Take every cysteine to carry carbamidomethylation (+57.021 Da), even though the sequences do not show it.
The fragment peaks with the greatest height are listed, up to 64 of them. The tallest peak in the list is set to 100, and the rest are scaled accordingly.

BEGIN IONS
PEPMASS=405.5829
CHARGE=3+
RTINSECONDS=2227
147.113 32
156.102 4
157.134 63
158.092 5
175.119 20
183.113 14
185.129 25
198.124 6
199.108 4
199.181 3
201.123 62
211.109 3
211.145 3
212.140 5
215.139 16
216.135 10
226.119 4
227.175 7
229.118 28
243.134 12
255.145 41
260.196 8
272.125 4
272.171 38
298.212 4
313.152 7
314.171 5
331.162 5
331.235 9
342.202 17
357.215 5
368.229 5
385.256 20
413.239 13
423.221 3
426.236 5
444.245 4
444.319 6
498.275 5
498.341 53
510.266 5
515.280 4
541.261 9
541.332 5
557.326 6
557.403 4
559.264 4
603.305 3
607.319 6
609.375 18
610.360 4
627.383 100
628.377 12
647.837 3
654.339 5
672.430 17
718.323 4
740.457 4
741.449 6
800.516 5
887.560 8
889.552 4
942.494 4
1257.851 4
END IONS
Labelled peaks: 147.113: y1, 260.196: y2, 331.235: y3, 444.319: y4, 557.403: y5, 672.430: y6, 887.560: y8, 229.118: b2, 211.109: b2-H2O, 201.123: a2, 298.212: LLA internal, 313.152: SKD-H2O internal, 331.162: SKD internal, 342.202: DLL internal, 357.215: KDL internal, 413.239: DLLA internal, 444.245: EVSK internal
Proposed sequence: VEVSKDLLAIK (99%)
PTMs: none
Elemental formula: C55H99N13O17
Error: -1.1 ppm
Matched intensity: 28%
Bond coverage: 8 of 10
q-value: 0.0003
Further peaks fit a co-eluting peptide: ALEIIPR (2+), giving 175.119: y1, 185.129: b2, 272.171: y2, 314.171: b3, 385.256: y3, 498.341: y4, 627.383: y5

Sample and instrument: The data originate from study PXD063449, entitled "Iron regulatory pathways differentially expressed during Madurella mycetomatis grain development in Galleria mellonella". In terms of species, the sample is from Madurella mycetomatis. Sample details: strain: MM55; material: mycelia; treatment: iron limitation; time: 7 days; medium: iron-deplete yeast nitrogen base with glucose and glutamine, pH 6.5; extract: SDS lysate, FASP tryptic digest. The protease used was trypsin. Instrument and fragmentation method: Q Exactive, HCD.